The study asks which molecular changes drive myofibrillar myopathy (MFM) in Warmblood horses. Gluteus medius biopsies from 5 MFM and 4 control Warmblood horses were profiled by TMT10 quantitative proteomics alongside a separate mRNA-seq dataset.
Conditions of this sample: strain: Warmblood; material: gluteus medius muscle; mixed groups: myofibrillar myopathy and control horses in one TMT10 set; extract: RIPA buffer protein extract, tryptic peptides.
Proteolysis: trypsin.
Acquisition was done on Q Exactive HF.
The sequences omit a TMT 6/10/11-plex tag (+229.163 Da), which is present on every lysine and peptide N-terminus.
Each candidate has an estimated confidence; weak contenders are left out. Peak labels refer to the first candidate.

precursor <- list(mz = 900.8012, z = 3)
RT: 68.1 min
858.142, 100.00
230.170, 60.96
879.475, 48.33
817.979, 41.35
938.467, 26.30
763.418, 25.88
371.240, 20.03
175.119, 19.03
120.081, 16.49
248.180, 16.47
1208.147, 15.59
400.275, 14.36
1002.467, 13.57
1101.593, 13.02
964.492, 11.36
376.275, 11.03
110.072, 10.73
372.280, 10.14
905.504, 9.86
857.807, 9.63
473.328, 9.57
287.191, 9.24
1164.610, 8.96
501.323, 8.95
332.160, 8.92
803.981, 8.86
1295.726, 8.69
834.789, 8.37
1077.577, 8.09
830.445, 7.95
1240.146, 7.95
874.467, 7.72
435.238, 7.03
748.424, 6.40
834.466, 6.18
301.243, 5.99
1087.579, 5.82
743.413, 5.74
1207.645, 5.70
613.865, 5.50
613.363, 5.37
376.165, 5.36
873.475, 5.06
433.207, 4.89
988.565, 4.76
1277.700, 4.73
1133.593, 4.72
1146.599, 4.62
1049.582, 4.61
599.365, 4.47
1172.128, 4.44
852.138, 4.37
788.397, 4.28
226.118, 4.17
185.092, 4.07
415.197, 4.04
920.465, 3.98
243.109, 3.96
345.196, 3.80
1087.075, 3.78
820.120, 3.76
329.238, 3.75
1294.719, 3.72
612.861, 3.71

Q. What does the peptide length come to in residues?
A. It has 21 residues.

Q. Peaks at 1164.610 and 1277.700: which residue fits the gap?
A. The distance between the peaks is 113.090, which fits the residue mass of leucine or isoleucine (L/I), 113.084.

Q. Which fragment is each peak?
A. {"y1 +R": 175.119, "y3 +LM(ox)": 435.238, "b1 +G": 287.191, "b2 +I": 400.275, "b3 +T": 501.323, "b5 +FD": 763.418, "b8 +SGG": 964.492, "b9 +I": 1077.577, "b10 +S": 1164.610, "b11 +I": 1277.700, "b12^2+ +K": 817.979, "b18^2+": 1133.593, "y3-CH4SO": 371.240, "y9-CH4SO": 1002.467, "b10-H2O": 1146.599, "a2": 372.280, "a3": 473.328, "a9": 1049.582, "prec-CH4SO^3+": 879.475, "F immonium": 120.081, "intact tag": 230.170}

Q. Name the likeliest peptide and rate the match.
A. GITFDSGGISIKPSANM(ox)DLM(ox)R [secure, 99%]